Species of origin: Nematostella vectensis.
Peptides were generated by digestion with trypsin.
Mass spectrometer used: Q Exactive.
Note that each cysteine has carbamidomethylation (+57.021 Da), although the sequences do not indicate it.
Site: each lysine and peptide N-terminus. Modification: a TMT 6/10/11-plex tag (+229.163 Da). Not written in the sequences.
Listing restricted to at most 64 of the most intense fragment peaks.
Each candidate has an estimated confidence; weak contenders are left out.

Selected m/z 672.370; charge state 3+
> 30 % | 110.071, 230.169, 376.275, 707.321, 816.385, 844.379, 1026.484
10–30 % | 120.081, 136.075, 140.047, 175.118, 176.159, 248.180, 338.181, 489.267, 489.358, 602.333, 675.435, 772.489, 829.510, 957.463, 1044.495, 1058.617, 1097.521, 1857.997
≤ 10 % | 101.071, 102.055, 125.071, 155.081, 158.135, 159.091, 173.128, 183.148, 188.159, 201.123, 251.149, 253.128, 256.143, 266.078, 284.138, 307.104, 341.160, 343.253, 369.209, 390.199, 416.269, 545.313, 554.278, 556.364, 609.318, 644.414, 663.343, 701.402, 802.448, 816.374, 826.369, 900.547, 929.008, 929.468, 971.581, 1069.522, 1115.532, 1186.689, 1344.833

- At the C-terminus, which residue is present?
  That is lysine (K).

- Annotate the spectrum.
    110.071 imm(H)
  155.081 GP internal
  159.091 imm(W)
  173.128 IS-CO internal
  201.123 IS internal
  230.169 tag ion
  251.149 HI internal
  256.143 PW-CO internal
  284.138 PW internal
  338.181 HIS internal
  341.160 GPW internal
  376.275 y1+
  390.199 b1+
  489.358 y2+
  675.435 y3+
  707.321 b4+
  772.489 y4+
  816.385 a5+
  826.369 b5-H2O+
  829.510 y5+
  844.379 b5+
  900.547 y6+
  929.468 a6+
  957.463 b6+
  971.581 y7+
  1026.484 b7-H2O+
  1044.495 b7+
  1058.617 y8+
  1097.521 b8-H2O+
  1115.532 b8+

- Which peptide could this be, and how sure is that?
  CTTDHISAAGPWLK (0.90)

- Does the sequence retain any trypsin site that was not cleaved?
  No missed sites.

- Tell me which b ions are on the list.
  b1, b4, b5, b6, b7 and b8.